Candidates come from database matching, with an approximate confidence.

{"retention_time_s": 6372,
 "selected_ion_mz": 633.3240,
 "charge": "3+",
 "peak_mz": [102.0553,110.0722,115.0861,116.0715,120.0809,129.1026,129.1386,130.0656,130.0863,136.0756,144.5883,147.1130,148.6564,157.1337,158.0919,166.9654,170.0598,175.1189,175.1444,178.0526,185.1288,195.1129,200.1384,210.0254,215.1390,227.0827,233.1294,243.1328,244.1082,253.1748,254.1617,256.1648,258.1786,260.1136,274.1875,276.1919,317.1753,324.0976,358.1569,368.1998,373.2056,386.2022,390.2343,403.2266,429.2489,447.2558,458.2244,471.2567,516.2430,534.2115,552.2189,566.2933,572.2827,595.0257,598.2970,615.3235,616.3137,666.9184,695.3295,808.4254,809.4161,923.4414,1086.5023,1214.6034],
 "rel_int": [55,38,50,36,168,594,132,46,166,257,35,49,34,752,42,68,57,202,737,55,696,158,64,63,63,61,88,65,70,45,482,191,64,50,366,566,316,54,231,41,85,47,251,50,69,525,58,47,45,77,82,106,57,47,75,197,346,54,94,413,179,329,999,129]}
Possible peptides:
- IAALEDAKYDLEYEVR (prob. 0.99)
Theoretical neutral mass: 1896.9469 Da; Precursor error: +1.7 ppm; Share of listed intensity explained: 42%; From protein: Troponin I (IscW_ISCW023443, B7QKT0); Position in protein: 95-110; Neutral mass: 1896.950 Da; Order not fixed by the main ion series: I1-A2, L4-A7
Ions assigned: 175.1189 [y1]; 274.1875 [y2]; 403.2266 [y3]; 566.2933 [y4]; 695.3295 [y5]; 808.4254 [y6]; 923.4414 [y7]; 1086.5023 [y8]; 1214.6034 [y9]; 185.1288 [b2]; 256.1648 [b3]; 158.0919 [y1-NH3]; 386.2022 [y3-NH3]; 157.1337 [a2]; 200.1384 [internal AK]; 215.1390 [internal LE-CO]; 243.1328 [internal LE]; 102.0553 [imm. E]; 136.0756 [imm. Y]

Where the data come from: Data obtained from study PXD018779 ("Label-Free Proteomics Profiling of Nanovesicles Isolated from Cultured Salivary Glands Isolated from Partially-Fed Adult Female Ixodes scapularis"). Sample source (organism): Ixodes scapularis. Proteins were subjected to digestion with trypsin. Spectra from Q Exactive HF.